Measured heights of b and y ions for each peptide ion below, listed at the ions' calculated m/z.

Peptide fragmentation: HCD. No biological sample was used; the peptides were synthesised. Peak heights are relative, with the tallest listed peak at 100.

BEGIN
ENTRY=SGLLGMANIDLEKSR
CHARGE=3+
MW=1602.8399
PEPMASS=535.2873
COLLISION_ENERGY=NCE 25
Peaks
145.061 = 2 <b2>
258.145 = 28 <b3>
371.229 = 7 <b4>
428.250 = 1 <b5>
487.767 = 3 <y8++>
523.285 = 12 <y9++>
588.806 = 10 <y10++>
617.316 = 100 <y11++>
632.373 = 3 <y5>
673.858 = 51 <y12++>
730.401 = 4 <y13++>
747.400 = 4 <y6>
758.911 = 2 <y14++>
860.484 = 1 <y7>
974.527 = 2 <y8>
END

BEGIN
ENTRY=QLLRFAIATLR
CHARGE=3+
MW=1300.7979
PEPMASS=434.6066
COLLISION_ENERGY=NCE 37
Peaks
175.119 = 55 <y1>
242.150 = 2 <b2>
256.171 = 1 <b4++>
288.203 = 14 <y2>
389.251 = 35 <y3>
460.288 = 100 <y4>
474.293 = 9 <y8++>
511.335 = 3 <b4>
530.835 = 39 <y9++>
573.372 = 35 <y5>
587.377 = 14 <y10++>
644.409 = 13 <y6>
658.404 = 2 <b5>
729.441 = 6 <b6>
791.477 = 16 <y7>
842.525 = 2 <b7>
END

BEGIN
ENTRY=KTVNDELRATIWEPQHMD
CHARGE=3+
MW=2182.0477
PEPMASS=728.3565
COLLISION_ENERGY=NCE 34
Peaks
134.045 = 5 <y1>
230.150 = 15 <b2>
265.085 = 20 <y2>
314.131 = 2 <y5++>
329.218 = 5 <b3>
402.144 = 100 <y3>
478.762 = 2 <b8++>
530.203 = 5 <y4>
558.288 = 5 <b5>
564.804 = 10 <b10++>
621.346 = 15 <b11++>
627.255 = 59 <y5>
687.331 = 2 <b6>
714.386 = 17 <b12++>
748.869 = 5 <y12++>
756.298 = 5 <y6>
778.907 = 63 <b13++>
800.415 = 2 <b7>
813.391 = 7 <y13++>
827.433 = 15 <b14++>
870.904 = 2 <y14++>
891.463 = 29 <b15++>
927.926 = 10 <y15++>
942.377 = 5 <y7>
977.460 = 10 <y16++>
1027.984 = 15 <y17++>
1128.601 = 2 <b10>
1241.685 = 5 <b11>
END

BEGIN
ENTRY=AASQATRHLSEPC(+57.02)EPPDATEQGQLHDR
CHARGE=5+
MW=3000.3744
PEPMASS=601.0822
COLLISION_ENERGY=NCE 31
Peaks
143.081 = 6 <b2>
175.119 = 18 <y1>
214.106 = 2 <y3++>
270.648 = 2 <y4++>
290.146 = 11 <y2>
358.172 = 1 <b4>
363.188 = 3 <y6++>
384.863 = 1 <b11+++>
412.212 = 4 <b8++>
427.205 = 26 <y3>
429.209 = 2 <b5>
456.216 = 17 <y12+++>
468.754 = 7 <b9++>
488.567 = 100 <y13+++>
491.739 = 5 <y8++>
512.270 = 8 <b10++>
530.257 = 1 <b6>
540.289 = 20 <y4>
542.263 = 11 <y9++>
576.791 = 61 <b11++>
577.781 = 23 <y10++>
625.318 = 34 <b12++>
635.295 = 20 <y11++>
668.347 = 7 <y5>
683.821 = 94 <y12++>
686.358 = 7 <b7>
689.301 = 1 <y18+++>
705.333 = 45 <b13++>
725.369 = 36 <y6>
732.347 = 81 <y13++>
769.854 = 79 <b14++>
818.381 = 2 <b15++>
823.417 = 8 <b8>
853.427 = 18 <y7>
858.398 = 2 <y22+++>
924.421 = 4 <b17++>
925.410 = 2 <y16++>
936.501 = 16 <b9>
982.470 = 13 <y8>
1023.533 = 7 <b10>
1083.518 = 7 <y9>
1152.576 = 32 <b11>
1154.555 = 11 <y10>
1269.582 = 5 <y11>
END

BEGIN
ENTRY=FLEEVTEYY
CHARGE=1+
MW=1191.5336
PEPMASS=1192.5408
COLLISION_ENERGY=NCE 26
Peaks
182.081 = 3 <y1>
261.160 = 22 <b2>
345.145 = 21 <y2>
390.202 = 33 <b3>
474.187 = 2 <y3>
519.245 = 100 <b4>
575.235 = 11 <y4>
618.313 = 71 <b5>
719.361 = 54 <b6>
803.346 = 9 <y6>
848.404 = 67 <b7>
932.388 = 3 <y7>
1011.467 = 50 <b8>
END

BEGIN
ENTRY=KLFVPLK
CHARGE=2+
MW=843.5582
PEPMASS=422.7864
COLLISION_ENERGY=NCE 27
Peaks
147.113 = 31 <y1>
242.186 = 9 <b2>
260.197 = 6 <y2>
293.192 = 2 <b5++>
357.250 = 100 <y3>
389.255 = 3 <b3>
456.318 = 12 <y4>
488.323 = 20 <b4>
585.376 = 6 <b5>
603.386 = 49 <y5>
698.460 = 16 <b6>
716.471 = 44 <y6>
END

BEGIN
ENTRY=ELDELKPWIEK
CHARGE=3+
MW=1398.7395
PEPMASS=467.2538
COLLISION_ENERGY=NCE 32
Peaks
147.113 = 28 <y1>
243.134 = 5 <b2>
276.155 = 19 <y2>
336.689 = 15 <y5++>
358.161 = 7 <b3>
389.239 = 19 <y3>
400.737 = 16 <y6++>
457.279 = 10 <y7++>
521.800 = 6 <y8++>
575.319 = 13 <y4>
579.314 = 40 <y9++>
635.856 = 3 <y10++>
672.372 = 100 <y5>
800.466 = 13 <y6>
913.551 = 7 <y7>
1011.515 = 2 <b8>
END